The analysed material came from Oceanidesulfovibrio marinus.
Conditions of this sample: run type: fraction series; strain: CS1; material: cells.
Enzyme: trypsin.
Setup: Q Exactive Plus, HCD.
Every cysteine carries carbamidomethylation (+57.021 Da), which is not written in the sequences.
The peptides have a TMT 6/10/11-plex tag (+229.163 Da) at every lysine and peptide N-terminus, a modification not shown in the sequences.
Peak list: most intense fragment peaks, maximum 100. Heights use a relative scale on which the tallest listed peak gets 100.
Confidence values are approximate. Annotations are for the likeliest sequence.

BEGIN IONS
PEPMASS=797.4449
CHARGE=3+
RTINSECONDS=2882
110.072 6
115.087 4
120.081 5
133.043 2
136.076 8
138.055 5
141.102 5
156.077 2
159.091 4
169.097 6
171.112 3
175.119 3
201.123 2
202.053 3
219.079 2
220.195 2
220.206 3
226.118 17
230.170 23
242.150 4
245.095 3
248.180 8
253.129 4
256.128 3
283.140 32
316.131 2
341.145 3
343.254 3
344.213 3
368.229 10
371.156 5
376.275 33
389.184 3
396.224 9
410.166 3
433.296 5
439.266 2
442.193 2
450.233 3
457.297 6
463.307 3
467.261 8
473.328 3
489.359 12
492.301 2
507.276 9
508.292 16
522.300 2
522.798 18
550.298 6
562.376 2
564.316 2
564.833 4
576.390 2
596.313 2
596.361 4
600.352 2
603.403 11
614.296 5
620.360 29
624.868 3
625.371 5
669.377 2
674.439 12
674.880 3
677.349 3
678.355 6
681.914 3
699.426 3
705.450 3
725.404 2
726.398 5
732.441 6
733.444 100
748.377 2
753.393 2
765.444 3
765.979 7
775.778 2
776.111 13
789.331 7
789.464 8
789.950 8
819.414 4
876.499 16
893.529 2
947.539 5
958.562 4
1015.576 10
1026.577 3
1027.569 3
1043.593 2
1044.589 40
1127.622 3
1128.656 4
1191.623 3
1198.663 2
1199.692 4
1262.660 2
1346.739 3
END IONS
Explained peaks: 376.275 [y(1)] | 489.359 [y(2)] | 603.403 [y(3)] | 674.439 [y(4)] | 789.464 [y(5)] | 876.499 [y(6)] | 947.539 [y(7)] | 1044.589 [y(8)] | 522.798 [y(8)++] | 1191.623 [y(9)] | 596.313 [y(9)++] | 1262.660 [y(10)] | 344.213 [b(1)] | 507.276 [b(2)] | 620.360 [b(3)] | 733.444 [b(4)] | 958.562 [b(6)] | 1015.576 [b(7)] | 1128.656 [b(8)] | 1199.692 [b(9)] | 1346.739 [b(10)] | 1026.577 [y(8)-H2O] | 1027.569 [y(8)-NH3] | 1127.622 [y(9)-CH4SO] | 564.316 [y(9)-CH4SO++] | 1198.663 [y(10)-CH4SO] | 705.450 [a(4)] | 776.111 [precursor-CH4SO+++] | 141.102 [int PA-CO] | 169.097 [int PA] | 171.112 [int GL] | 219.079 [int AM[Oxidation]] | 226.118 [int PQ] | 242.150 [int GLA] | 245.095 [int M[Oxidation]P] | 256.128 [int PAS] | 283.140 [int PQG] | 316.131 [int AM[Oxidation]P] | 371.156 [int PASD] | 389.184 [int GLAM[Oxidation]] | 396.224 [int IPQG] | 442.193 [int PASDA] | 467.261 [int PQGLA] | 614.296 [int PQGLAM[Oxidation]] | 136.076 [imm(Y)] | 230.170 [cleaved tag]
Top candidate: NYLIPQGLAM[Oxidation]PASDANLK (99%)
Mods: oxidation on M10 | Monoisotopic mass: 2389.3081 Da | Intensity explained: 70% | Backbone bonds with an ion: 16 of 17 | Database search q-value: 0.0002 | From protein: Large ribosomal subunit protein bL9 (rplI, A0ABX6NK14)